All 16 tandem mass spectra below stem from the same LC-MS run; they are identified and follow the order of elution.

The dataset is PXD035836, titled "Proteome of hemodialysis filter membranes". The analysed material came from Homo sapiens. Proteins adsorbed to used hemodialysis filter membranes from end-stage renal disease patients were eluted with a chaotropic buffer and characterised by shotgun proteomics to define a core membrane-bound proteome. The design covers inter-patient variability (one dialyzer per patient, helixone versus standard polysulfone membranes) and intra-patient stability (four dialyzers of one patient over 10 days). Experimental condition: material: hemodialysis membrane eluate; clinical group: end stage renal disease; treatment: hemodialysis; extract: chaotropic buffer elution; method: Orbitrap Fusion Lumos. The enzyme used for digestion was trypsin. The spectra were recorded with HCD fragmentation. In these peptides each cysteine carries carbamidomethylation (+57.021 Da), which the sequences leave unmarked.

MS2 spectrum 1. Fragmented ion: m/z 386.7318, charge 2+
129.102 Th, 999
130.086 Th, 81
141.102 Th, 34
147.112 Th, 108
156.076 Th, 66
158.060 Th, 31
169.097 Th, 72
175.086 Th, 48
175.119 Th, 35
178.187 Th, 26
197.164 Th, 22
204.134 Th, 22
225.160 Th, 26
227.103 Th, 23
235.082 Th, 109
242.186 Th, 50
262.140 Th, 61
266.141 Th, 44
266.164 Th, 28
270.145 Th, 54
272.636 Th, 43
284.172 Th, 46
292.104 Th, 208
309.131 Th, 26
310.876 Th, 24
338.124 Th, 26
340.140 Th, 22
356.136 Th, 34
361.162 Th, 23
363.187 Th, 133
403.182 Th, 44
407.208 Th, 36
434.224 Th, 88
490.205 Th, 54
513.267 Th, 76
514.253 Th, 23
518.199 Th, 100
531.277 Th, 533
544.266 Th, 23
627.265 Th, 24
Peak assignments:
y1	147.112
y2	262.140
y3	363.187
y4	434.224
y5	531.277
y5²⁺	266.141
b2	242.186
y1-H2O	129.102
y1-NH3	130.086
y5-H2O	513.267
y5-NH3	514.253
b2-NH3	225.160
internal PAT	270.145
Shortlist:
  LKPATDK 98%
Calculated mass: 771.4491 Da
Error: -0.0 ppm
Measured neutral mass: 771.449 Da

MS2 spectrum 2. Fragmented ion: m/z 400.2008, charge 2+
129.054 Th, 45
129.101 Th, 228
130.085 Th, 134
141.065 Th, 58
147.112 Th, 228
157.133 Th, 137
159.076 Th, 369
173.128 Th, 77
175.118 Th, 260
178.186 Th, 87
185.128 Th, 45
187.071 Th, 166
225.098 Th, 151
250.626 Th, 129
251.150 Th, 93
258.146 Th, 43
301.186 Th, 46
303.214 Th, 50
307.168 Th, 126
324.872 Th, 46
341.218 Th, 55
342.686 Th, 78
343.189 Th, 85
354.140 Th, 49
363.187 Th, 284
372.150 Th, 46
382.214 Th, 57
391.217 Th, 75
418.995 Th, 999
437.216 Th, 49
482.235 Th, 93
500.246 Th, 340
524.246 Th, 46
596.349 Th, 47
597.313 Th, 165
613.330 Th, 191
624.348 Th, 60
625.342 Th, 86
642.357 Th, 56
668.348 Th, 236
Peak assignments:
y1	147.112
y3	363.187
y4	500.246
y4²⁺	250.626
y5	613.330
y5²⁺	307.168
y6²⁺	342.686
b2	187.071
b4	437.216
b5	524.246
y1-H2O	129.101
y1-NH3	130.085
y2-H2O	258.146
y4-H2O	482.235
a2	159.076
internal AL-CO	157.133
internal AL	185.128
internal HS	225.098
internal LH	251.150
internal HSE	354.140
Shortlist:
  DALHSEK 99%
Calculated mass: 798.3872 Da
Error: -0.2 ppm
Measured neutral mass: 798.387 Da

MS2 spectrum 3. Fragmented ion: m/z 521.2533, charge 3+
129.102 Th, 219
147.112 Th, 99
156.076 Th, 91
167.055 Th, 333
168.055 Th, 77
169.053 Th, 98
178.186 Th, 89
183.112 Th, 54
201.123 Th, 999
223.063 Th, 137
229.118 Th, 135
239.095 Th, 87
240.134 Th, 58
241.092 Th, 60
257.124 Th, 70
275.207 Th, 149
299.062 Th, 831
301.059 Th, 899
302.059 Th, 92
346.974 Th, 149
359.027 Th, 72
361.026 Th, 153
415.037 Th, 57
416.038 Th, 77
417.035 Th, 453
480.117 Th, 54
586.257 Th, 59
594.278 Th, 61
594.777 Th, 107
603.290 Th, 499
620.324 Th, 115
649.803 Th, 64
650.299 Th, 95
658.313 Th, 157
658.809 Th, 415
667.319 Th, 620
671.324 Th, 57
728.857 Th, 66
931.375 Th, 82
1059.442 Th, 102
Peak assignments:
y1	147.112
y2	275.207
y5	620.324
y10²⁺	603.290
y11²⁺	667.319
b2	229.118
y1-H2O	129.102
y10-NH3²⁺	594.777
y11-H2O²⁺	658.313
y11-NH3²⁺	658.809
a2	201.123
Shortlist:
  DLQGRDEQSEEKK 90%
Calculated mass: 1560.7380 Da
Error: +0.1 ppm
Measured neutral mass: 1560.738 Da

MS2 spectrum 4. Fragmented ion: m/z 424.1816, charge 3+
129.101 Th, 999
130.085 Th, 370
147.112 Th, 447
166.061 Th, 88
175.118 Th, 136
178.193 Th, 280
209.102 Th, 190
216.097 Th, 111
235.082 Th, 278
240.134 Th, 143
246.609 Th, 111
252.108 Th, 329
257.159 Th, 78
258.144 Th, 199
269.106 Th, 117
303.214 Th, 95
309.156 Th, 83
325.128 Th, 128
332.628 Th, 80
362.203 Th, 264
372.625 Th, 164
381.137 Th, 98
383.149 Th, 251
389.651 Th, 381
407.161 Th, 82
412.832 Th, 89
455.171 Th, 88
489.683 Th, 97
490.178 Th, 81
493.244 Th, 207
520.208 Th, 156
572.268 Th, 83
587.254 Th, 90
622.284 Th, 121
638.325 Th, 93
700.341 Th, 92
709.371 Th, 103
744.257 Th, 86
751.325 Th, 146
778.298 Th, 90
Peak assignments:
y1	147.112
y3	362.203
y4	493.244
y5	622.284
y6	751.325
b2	252.108
b3	383.149
b4	520.208
b5²⁺	325.128
b6	778.298
b6²⁺	389.651
b7²⁺	455.171
y1-H2O	129.101
y1-NH3	130.085
y2-H2O	257.159
y2-NH3	258.144
b2-NH3	235.082
b6-NH3²⁺	381.137
b8-H2O²⁺	489.683
b8-NH3²⁺	490.178
internal SQ	216.097
internal HM	269.106
Shortlist:
  NHMHEEMSQK 99%
Calculated mass: 1269.5230 Da
Error: -0.1 ppm
Measured neutral mass: 1269.523 Da

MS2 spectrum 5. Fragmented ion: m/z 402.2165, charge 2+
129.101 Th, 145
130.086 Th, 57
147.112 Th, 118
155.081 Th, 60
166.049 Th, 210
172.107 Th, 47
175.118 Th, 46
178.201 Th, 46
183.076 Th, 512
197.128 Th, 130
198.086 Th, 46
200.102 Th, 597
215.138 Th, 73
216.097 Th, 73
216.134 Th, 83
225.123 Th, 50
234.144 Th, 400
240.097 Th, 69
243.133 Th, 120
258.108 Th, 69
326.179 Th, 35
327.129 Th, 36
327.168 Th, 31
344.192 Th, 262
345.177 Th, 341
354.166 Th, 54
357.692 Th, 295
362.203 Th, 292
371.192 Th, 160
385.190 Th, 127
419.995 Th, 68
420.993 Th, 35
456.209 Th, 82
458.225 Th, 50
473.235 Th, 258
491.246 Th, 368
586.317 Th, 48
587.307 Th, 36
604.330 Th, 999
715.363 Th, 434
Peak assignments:
y1	147.112
y2	234.144
y3	362.203
y4	491.246
y5	604.330
b2	200.102
y1-H2O	129.101
y1-NH3	130.086
y2-H2O	216.134
y3-H2O	344.192
y3-NH3	345.177
y4-H2O	473.235
y5-H2O	586.317
y5-NH3	587.307
y6-NH3	715.363
y6-H2O²⁺	357.692
b2-NH3	183.076
a2	172.107
internal QS-H2O	198.086
internal LE-CO	215.138
internal QS	216.097
internal LE-H2O	225.123
internal EQ-H2O	240.097
internal LE	243.133
internal EQ	258.108
internal QLE	371.192
internal LEQS	458.225
Shortlist:
  AQLEQSK 99%
Calculated mass: 802.4185 Da
Error: -0.0 ppm
Measured neutral mass: 802.418 Da

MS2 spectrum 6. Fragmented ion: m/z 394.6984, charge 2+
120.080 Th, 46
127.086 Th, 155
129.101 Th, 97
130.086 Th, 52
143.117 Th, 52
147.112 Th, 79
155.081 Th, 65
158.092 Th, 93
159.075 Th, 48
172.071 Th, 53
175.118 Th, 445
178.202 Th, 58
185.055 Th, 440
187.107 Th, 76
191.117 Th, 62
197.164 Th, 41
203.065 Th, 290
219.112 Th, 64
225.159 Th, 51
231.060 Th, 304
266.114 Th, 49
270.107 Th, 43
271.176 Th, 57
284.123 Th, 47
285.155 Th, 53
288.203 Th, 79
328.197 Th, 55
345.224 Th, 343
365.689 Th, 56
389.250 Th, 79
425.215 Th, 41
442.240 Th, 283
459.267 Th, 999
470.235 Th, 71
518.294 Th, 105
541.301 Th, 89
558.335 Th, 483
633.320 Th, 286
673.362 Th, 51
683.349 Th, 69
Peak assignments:
y1	175.118
y2	288.203
y3	345.224
y4	459.267
y5	558.335
y6	673.362
b2	231.060
y1-NH3	158.092
y2-NH3	271.176
y3-NH3	328.197
y4-NH3	442.240
a2	203.065
internal NG	172.071
internal NGI	285.155
Shortlist:
  DDVNGIR 99%
Calculated mass: 787.3824 Da
Error: -0.2 ppm
Measured neutral mass: 787.382 Da

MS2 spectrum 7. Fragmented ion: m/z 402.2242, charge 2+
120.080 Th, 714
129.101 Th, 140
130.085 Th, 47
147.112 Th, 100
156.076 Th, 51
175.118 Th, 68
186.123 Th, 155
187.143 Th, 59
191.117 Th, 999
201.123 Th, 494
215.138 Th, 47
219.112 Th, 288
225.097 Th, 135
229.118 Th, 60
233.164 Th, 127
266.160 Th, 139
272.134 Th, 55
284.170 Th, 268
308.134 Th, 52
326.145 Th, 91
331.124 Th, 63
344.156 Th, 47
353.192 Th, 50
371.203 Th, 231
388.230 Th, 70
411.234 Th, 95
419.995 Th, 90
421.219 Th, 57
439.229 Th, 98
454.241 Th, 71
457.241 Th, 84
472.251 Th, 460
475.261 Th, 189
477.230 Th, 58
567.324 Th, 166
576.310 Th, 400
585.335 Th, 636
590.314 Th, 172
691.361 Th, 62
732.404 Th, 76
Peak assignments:
y1	147.112
y2	284.170
y3	371.203
y4	472.251
y5	585.335
y6	732.404
b2	219.112
y1-H2O	129.101
y1-NH3	130.085
y2-H2O	266.160
y3-H2O	353.192
y4-H2O	454.241
y5-H2O	567.324
a2	191.117
internal LT-CO	187.143
internal LT	215.138
internal SH	225.097
internal TSH-H2O	308.134
internal TSH	326.145
internal LTSH	439.229
immonium F	120.080
Shortlist:
  AFLTSHK 99%
Calculated mass: 802.4337 Da
Error: +0.1 ppm
Measured neutral mass: 802.434 Da

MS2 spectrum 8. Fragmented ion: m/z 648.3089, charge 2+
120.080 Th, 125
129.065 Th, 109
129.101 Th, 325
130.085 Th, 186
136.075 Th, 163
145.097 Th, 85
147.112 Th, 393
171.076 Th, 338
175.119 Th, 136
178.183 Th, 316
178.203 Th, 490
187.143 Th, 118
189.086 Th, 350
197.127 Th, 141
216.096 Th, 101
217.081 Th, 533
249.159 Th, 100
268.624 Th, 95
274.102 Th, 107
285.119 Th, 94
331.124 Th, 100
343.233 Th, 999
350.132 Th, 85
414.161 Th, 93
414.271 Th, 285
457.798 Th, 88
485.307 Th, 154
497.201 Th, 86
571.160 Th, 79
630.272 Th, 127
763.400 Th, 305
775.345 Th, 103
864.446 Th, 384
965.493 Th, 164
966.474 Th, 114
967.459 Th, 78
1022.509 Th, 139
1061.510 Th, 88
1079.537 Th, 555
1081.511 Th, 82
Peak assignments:
y1	147.112
y3	343.233
y4	414.271
y5	485.307
y7	763.400
y8	864.446
y9	965.493
y10	1022.509
y11	1079.537
b2	217.081
b3	274.102
b4	331.124
y1-H2O	129.101
y1-NH3	130.085
y11-H2O	1061.510
b5-H2O	414.161
a2	189.086
internal PV	197.127
internal GGT	216.096
internal DYA	350.132
immonium Y	136.075
Shortlist:
  TDGGTTDYAAPVK 99%
Calculated mass: 1294.6041 Da
Error: -0.7 ppm
Measured neutral mass: 1294.603 Da

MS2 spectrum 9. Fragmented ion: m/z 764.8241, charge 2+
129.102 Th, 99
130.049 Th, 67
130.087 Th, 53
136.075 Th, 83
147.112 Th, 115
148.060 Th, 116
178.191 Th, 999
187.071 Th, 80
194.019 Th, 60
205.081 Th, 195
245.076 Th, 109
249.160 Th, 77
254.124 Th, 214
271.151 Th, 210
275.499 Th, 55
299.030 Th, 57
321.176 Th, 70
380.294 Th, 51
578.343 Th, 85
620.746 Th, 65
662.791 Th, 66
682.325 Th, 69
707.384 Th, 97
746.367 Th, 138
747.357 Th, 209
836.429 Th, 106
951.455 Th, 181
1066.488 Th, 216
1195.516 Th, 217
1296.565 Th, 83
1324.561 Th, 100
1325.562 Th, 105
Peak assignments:
y1	148.060
y2	205.081
b2	271.151
b5	578.343
b6	707.384
b7	836.429
b8	951.455
b9	1066.488
b10	1195.516
b11	1324.561
b11²⁺	662.791
y1-H2O	130.049
y2-H2O	187.071
b2-NH3	254.124
a11	1296.565
internal ED	245.076
b11 isotope	1325.562
Shortlist:
  NRPPLEEDDEEGE 99%
Calculated mass: 1527.6325 Da
Error: +0.7 ppm
Measured neutral mass: 1527.634 Da

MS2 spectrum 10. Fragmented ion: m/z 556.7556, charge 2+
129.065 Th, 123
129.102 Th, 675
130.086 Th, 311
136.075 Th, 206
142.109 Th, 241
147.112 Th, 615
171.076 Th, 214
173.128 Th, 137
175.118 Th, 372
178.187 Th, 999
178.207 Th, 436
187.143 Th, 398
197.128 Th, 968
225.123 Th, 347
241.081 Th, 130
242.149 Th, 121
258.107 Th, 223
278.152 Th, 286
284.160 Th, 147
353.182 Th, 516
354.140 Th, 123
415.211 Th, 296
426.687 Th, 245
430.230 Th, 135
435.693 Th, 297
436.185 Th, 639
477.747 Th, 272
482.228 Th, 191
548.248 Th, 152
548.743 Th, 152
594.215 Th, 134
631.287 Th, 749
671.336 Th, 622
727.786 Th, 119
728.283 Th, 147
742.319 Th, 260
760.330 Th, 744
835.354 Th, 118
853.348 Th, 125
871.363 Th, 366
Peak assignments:
y1	147.112
y2	278.152
y3	415.211
y5	631.287
y6	760.330
b2	225.123
b3	353.182
b4	482.228
b7	835.354
y1-H2O	129.102
y1-NH3	130.086
y6-H2O	742.319
y7-NH3	871.363
y7-H2O²⁺	435.693
y7-NH3²⁺	436.185
a2	197.128
internal IQ	242.149
internal QE	258.107
internal SEH	354.140
Shortlist:
  [Gln->pyro-Glu]-QIQESEHMK 99%
Calculated mass: 1111.4968 Da
Error: -0.1 ppm
Measured neutral mass: 1111.497 Da

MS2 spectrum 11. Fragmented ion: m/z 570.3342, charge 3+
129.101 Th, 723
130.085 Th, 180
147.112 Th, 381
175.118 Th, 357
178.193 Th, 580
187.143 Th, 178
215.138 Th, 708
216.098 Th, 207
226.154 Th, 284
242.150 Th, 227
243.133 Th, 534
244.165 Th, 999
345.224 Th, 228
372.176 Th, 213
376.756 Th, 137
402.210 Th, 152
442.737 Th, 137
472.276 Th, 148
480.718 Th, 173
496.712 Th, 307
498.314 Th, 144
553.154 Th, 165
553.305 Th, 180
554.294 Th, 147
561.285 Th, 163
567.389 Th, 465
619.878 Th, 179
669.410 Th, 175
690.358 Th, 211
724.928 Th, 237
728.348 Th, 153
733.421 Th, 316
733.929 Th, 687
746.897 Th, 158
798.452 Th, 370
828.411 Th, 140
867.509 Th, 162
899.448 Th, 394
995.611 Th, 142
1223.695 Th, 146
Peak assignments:
y1	147.112
y2	244.165
y5	567.389
y7²⁺	376.756
y9	995.611
y9²⁺	498.314
y11²⁺	619.878
y12²⁺	669.410
y13²⁺	733.929
y14²⁺	798.452
b2	243.133
b3	372.176
b13²⁺	733.421
y1-H2O	129.101
y1-NH3	130.085
y2-H2O	226.154
y13-H2O²⁺	724.928
a2	215.138
Shortlist:
  LEEVKDKDGKPLLPK 99%
Calculated mass: 1707.9771 Da
Error: +2.2 ppm
Measured neutral mass: 1707.981 Da

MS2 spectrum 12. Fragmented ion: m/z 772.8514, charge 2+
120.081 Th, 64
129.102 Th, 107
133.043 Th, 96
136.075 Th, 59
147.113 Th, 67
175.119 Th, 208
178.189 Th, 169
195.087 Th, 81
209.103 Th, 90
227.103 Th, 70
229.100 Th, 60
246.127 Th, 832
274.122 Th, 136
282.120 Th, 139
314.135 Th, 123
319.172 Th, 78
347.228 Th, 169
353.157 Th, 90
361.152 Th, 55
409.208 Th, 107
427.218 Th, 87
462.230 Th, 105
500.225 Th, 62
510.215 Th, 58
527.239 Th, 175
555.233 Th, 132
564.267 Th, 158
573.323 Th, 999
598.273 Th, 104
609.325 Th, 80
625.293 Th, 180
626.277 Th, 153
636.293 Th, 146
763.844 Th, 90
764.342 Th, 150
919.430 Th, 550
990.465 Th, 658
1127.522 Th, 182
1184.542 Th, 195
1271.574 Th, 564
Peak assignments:
y1	175.119
y4	462.230
y5	625.293
y7	919.430
y8	990.465
y9	1127.522
y9²⁺	564.267
y11	1271.574
y11²⁺	636.293
b2	274.122
b3	361.152
b5	555.233
b6	626.277
a1	133.043
a2	246.127
a5	527.239
a6	598.273
precursor-H2O²⁺	763.844
precursor-NH3²⁺	764.342
internal GH	195.087
internal HA	209.103
internal SGH	282.120
internal SGHA	353.157
immonium F	120.081
immonium Y	136.075
Shortlist:
  CISGHAFFYTGER 99%
Calculated mass: 1543.6878 Da
Error: +0.3 ppm
Measured neutral mass: 1543.688 Da

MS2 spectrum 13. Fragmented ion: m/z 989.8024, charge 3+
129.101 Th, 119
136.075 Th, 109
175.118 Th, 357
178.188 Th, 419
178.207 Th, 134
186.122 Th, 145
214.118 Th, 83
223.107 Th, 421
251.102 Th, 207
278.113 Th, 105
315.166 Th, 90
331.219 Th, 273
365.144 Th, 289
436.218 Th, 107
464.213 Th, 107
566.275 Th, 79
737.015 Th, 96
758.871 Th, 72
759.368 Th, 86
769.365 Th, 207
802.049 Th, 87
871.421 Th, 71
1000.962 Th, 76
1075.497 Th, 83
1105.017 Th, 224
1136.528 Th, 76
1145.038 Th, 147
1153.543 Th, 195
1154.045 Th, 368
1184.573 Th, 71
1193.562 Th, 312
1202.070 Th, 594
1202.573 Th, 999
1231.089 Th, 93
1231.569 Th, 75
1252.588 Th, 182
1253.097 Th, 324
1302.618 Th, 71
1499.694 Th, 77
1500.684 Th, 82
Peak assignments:
y1	175.118
y2	331.219
y17²⁺	1105.017
y18²⁺	1153.543
y19²⁺	1202.070
y20²⁺	1252.588
b2	251.102
b3	365.144
b4	464.213
b7	759.368
y11-NH3	1499.694
y18-NH3²⁺	1145.038
y19-NH3²⁺	1193.562
a2	223.107
a4	436.218
internal NV-CO	186.122
internal NV	214.118
internal YN	278.113
internal NVT	315.166
immonium Y	136.075
y18²⁺ isotope	1154.045
y19²⁺ isotope	1202.573
y20²⁺ isotope	1253.097
Shortlist:
  SYNVTPPPIEESHPYYQEIYNDRR 90%
Calculated mass: 2966.3835 Da
Error: +0.6 ppm
Measured neutral mass: 2966.385 Da

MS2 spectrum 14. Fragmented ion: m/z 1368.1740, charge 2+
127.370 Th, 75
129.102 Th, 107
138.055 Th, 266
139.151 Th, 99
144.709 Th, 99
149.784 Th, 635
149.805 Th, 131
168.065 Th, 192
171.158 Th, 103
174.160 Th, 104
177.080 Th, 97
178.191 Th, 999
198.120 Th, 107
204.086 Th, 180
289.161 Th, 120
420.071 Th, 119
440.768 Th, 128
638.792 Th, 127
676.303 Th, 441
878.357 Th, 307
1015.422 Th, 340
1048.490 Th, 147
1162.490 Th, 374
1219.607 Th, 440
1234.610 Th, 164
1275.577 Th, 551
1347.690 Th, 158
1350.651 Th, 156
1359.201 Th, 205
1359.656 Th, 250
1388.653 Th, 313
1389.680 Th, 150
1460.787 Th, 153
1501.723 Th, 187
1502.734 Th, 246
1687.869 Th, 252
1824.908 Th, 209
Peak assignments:
y2	289.161
y6	676.303
y8	878.357
y9	1015.422
y10	1162.490
y11	1275.577
y12	1388.653
y13	1501.723
y15	1687.869
y16	1824.908
y22²⁺	1219.607
b10	1048.490
b12	1234.610
b13	1347.690
b14	1460.787
precursor-NH3²⁺	1359.656
y13 isotope	1502.734
Shortlist:
  APEPISTQSHSVLILFHSDNSGENR 90%
Calculated mass: 2734.3311 Da
Error: +0.9 ppm
Measured neutral mass: 2734.333 Da

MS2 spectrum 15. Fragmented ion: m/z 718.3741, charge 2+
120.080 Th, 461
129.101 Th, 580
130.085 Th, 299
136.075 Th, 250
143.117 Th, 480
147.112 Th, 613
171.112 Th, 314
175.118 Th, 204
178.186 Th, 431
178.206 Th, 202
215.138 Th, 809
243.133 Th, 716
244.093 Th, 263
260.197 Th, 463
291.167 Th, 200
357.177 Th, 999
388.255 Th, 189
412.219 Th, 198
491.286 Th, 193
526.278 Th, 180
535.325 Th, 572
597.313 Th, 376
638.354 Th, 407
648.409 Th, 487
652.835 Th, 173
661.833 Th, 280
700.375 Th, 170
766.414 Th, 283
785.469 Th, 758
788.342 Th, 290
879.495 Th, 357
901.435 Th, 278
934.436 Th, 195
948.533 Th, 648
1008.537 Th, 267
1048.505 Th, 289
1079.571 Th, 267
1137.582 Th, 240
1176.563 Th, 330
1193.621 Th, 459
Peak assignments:
y1	147.112
y2	260.197
y3	388.255
y4	535.325
y5	648.409
y6	785.469
y7	948.533
y8	1079.571
y9	1193.621
y9²⁺	597.313
y10²⁺	661.833
b2	243.133
b3	357.177
b6	788.342
b7	901.435
b8	1048.505
b9	1176.563
y1-H2O	129.101
y1-NH3	130.085
y10-H2O²⁺	652.835
a2	215.138
internal EN	244.093
internal HLFQ	526.278
immonium F	120.080
immonium Y	136.075
Shortlist:
  LENMYHLFQLK 99%
Calculated mass: 1434.7330 Da
Error: +0.5 ppm
Measured neutral mass: 1434.734 Da
Probably co-isolated: GLEEELQFSLGSK, charge 2, m/z 718.87; its peaks: b2 171.112, y3 291.167, y5 491.286, y6 638.354, y7 766.414, y8 879.495, y9 1008.537, y10 1137.582

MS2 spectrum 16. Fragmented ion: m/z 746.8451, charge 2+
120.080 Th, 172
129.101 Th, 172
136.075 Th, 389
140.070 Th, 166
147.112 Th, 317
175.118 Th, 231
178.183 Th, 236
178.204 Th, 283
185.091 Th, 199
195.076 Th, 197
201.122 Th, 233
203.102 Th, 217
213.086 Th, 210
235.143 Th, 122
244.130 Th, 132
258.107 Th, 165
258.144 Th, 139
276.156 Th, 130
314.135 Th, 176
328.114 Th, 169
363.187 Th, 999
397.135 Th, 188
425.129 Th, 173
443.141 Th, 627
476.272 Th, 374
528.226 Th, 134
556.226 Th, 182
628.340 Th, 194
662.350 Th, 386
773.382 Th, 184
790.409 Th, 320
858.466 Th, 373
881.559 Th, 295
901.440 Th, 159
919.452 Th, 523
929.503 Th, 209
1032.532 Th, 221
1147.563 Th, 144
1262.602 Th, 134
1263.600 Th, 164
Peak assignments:
y1	147.112
y2	276.156
y3	363.187
y4	476.272
y5	662.350
y6	790.409
y7	919.452
y8	1032.532
y9	1147.563
y1-H2O	129.101
y2-H2O	258.144
y6-NH3	773.382
y7-H2O	901.440
b2-H2O	213.086
b3-H2O	328.114
b4-H2O	443.141
b5-H2O	556.226
a2	203.102
internal IS	201.122
internal EQ	258.107
Shortlist:
  ETDDLEQWISEK 99%
Calculated mass: 1491.6729 Da
Error: +1.8 ppm
Measured neutral mass: 1491.676 Da